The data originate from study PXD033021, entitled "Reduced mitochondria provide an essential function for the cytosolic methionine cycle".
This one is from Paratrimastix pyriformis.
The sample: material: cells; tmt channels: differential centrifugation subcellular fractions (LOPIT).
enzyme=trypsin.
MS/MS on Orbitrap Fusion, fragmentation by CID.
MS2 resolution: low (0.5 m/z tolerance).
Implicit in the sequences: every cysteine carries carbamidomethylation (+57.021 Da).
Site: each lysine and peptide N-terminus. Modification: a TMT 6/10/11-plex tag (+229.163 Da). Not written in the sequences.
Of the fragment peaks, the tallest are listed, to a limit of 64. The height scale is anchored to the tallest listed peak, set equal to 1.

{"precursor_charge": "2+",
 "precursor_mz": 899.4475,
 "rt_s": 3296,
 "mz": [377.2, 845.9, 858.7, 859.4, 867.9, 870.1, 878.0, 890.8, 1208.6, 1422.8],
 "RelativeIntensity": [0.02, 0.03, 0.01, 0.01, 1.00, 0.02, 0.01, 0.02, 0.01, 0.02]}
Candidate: M[+15.9949]NVTTAQEVSDTTR
P(correct): 60%
Could also be: none of these (40%)
Annotated peaks: 1208.6 (y11)